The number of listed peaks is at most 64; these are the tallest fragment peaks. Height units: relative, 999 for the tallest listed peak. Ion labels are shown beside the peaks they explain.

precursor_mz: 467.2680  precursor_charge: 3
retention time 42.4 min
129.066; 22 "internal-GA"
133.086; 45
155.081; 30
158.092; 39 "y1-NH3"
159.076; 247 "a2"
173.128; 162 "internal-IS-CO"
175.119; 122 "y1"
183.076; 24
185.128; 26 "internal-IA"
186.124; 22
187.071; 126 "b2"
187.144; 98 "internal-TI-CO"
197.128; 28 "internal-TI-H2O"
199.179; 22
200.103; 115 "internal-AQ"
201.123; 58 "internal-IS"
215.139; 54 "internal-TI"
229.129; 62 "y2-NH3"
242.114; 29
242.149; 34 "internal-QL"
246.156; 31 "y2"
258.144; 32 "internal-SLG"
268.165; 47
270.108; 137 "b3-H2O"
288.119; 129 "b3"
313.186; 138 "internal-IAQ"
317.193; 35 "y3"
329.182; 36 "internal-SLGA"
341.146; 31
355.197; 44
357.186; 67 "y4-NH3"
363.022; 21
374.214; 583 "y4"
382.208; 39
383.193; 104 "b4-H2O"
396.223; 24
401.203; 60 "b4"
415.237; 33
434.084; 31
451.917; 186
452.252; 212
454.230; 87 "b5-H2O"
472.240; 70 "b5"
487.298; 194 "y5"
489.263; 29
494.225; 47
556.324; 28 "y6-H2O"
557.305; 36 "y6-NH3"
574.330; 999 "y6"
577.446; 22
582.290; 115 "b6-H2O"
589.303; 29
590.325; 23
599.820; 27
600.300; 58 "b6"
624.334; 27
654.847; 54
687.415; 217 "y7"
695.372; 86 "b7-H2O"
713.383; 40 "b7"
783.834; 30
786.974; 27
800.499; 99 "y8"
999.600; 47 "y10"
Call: DATIAQLISLGAAR (99%)
Modified residues: none
Calculated monoisotopic mass: 1398.7831 Da
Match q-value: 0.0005

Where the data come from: Digest: trypsin. Source instrument: Orbitrap Fusion.